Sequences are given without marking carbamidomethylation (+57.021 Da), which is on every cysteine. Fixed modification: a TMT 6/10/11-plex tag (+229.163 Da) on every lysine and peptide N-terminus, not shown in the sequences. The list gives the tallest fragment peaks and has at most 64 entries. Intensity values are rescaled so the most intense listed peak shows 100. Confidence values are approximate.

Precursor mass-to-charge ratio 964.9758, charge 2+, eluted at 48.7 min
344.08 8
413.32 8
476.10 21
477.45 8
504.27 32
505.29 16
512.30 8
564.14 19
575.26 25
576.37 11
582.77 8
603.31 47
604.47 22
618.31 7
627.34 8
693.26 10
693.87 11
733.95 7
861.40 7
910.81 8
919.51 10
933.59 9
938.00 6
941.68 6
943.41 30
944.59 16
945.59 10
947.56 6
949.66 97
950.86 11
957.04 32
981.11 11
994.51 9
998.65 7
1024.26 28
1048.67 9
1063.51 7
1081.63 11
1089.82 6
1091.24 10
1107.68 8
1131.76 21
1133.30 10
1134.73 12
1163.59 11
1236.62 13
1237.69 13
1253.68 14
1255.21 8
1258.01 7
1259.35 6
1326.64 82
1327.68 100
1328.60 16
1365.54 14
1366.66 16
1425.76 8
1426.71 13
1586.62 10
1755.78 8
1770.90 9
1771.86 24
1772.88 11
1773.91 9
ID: NCVPMEFEEYLLR, 0.99
Mods: only the fixed ones
Chemical formula: C83[13C]4H134N19[15N]O25S2
Calculated monoisotopic mass: 1927.9375 Da
Precursor error: -0.2 ppm
Matched intensity: 31%
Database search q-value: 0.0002
Assignments: 344.08 is b1+; 476.10 is a2+ or y7-H2O++; 504.27 is b2+; 575.26 is a3+; 603.31 is b3+; 604.47 is b3+ 13C; 693.26 is y5+; 943.41 is b6-NH3+; 944.59 is b6-NH3+ 13C; 1236.62 is b8+; 1326.64 is y10+; 1365.54 is b9+; 1425.76 is y11+

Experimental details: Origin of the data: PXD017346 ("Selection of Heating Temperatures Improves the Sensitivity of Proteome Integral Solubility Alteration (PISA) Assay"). This sample is of Homo sapiens origin. Sample details: material: cell line lysate. Cleaved with trypsin. Instrument = Orbitrap Fusion; fragmentation = CID. Low-resolution MS/MS; allow 0.5 m/z on fragment masses.